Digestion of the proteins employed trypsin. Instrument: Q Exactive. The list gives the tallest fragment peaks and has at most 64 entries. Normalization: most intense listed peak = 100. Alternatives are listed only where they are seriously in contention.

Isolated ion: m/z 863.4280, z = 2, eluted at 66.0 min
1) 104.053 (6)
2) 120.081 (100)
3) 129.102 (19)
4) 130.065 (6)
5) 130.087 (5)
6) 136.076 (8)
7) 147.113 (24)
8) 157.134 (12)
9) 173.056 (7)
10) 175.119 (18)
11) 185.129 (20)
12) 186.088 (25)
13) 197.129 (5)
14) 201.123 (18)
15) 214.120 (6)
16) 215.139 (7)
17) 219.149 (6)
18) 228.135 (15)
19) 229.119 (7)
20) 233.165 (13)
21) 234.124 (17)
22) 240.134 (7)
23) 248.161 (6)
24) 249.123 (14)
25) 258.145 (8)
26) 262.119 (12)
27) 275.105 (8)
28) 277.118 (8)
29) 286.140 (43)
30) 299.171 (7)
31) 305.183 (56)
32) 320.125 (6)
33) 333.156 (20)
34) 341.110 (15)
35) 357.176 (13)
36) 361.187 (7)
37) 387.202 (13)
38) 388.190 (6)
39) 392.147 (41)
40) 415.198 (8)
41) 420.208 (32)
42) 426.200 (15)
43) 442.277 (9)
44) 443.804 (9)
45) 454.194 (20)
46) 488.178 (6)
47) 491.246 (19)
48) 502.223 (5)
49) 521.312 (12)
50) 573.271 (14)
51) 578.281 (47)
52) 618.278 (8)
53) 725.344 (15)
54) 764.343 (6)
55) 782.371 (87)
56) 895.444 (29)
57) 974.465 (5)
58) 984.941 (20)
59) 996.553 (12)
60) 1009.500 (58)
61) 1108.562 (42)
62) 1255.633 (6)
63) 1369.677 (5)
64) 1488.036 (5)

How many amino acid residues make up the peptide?
17 residues in total.

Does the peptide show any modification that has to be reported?
No, nothing to report.

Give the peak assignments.
147.113 y(1), 248.161 y(2), 305.183 y(3), 420.208 y(4), 491.246 y(5), 578.281 y(6), 725.344 y(7), 782.371 y(8), 895.444 y(9), 1009.500 y(10), 1108.562 y(11), 1255.633 y(12), 1369.677 y(13), 173.056 b(2), 286.140 b(3), 357.176 b(4), 129.102 y(1)-H2O, 130.087 y(1)-NH3, 454.194 b(5)-NH3, 258.145 a(3), 157.134 internal IA-CO, 185.129 internal IA, 186.088 internal AN, 201.123 internal DI-CO, 214.120 internal VN, 228.135 internal NL, 229.119 internal DI, 234.124 internal NF-CO, 262.119 internal NF, 299.171 internal IAN, 333.156 internal ANF, 361.187 internal NFV, 120.081 immonium F

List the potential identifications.
GDIANFVNLGFSADGTK
Posterior probability: 0.99

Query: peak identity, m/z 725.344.
m/z 725.344 is identified as y(7), representing the last 7 residues (FSADGTK), charge 1+.

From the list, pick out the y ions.
y1, y2, y3, y4, y5, y6, y7, y8, y9, y10, y11, y12 and y13.

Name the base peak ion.
The annotation at m/z 120.081 is immonium F, which stands for the immonium ion of phenylalanine.